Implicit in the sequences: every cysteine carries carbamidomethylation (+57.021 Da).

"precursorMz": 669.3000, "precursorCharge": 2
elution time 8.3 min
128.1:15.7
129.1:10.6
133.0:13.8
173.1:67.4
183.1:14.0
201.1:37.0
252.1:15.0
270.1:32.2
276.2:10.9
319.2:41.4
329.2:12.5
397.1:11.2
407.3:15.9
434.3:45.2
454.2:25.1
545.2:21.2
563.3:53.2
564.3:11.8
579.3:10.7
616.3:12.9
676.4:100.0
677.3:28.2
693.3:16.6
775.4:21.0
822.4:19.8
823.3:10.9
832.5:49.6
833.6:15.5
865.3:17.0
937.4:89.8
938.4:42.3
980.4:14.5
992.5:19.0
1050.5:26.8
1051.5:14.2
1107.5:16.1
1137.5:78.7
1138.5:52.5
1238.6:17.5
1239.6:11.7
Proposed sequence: VTSIDENGDMEK (0.99)
Molecular formula: C53H88N14O24S
Precursor mass error: +2.8 ppm
Intensity explained: 50%
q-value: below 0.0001
Protein match: Uncharacterized protein (Nmar_1174, A9A5R5)
Precursor neutral mass: 1336.585 Da
Order not fixed by the main ion series: G8-D9, E11-K12
Peak annotations:
- y2, 276.2
- y3, 407.3
- y5, 579.3
- y6, 693.3
- y7, 822.4
- y8, 937.4
- y9, 1050.5
- y10, 1137.5
- y11, 1238.6
- b2, 201.1
- b2-H2O, 183.1
- b3-H2O, 270.1
- a2, 173.1
- y7 13C, 823.3
- y8 13C, 938.4
- y9 13C, 1051.5
- y10 13C, 1138.5
- y11 13C, 1239.6

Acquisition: The sample derives from Nitrosopumilus maritimus SCM1. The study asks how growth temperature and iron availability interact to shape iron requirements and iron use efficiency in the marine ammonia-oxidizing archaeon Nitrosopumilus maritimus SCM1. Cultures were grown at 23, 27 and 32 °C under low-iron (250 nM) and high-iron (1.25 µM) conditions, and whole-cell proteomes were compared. Experimental condition: strain: SCM1; material: whole cells; medium: trace metal clean medium with 1 mM ammonia. enzyme=trypsin. MS/MS acquired on Orbitrap Fusion. Expect fragment mass errors of up to 0.5 m/z.